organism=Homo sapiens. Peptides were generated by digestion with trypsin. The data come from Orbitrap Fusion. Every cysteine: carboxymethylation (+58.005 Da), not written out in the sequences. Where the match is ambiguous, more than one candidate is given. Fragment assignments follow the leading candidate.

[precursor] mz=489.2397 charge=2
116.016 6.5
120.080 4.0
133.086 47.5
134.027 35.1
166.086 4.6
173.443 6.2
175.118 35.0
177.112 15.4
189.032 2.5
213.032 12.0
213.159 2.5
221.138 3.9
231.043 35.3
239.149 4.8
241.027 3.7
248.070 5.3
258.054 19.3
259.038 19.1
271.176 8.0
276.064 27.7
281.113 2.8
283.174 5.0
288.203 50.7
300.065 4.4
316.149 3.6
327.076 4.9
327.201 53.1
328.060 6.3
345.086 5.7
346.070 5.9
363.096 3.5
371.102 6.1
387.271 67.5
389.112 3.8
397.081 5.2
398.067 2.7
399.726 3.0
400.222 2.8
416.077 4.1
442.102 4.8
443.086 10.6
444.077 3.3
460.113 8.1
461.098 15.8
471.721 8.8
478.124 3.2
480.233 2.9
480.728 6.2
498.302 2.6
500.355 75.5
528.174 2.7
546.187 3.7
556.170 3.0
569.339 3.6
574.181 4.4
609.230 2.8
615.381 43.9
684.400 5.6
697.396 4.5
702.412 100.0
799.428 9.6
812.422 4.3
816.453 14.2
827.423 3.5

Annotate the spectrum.
y1 +R = 175.118 | y2 +I = 288.203 | y3 +V = 387.271 | y4 +L = 500.355 | y5 +D = 615.381 | y6 +S = 702.412 | y7 +N = 816.453 | b2 +CN = 276.064 | b3 +S = 363.096 | b4 +D = 478.124 | y2-NH3 = 271.176 | y6-H2O = 684.400 | y7-NH3 = 799.428 | y7-H2O^2 = 399.726 | y7-NH3^2 = 400.222 | b2-H2O = 258.054 | b2-NH3 = 259.038 | b3-H2O = 345.086 | b3-NH3 = 346.070 | b4-H2O = 460.113 | b4-NH3 = 461.098 | b5-NH3 = 574.181 | a1 = 134.027 | a2 = 248.070 | prec-H2O^2 = 480.233 | prec-NH3^2 = 480.728 | LV internal = 213.159 | SDL internal = 316.149

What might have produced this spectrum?
- CNSDLVIR [very high]

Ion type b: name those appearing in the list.
b2, b3 and b4.

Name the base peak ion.
It is y6 at m/z 702.412: the last 6 residues (SDLVIR), charge 1+.

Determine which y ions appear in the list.
y1, y2, y3, y4, y5, y6 and y7.

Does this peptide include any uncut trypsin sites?
None present.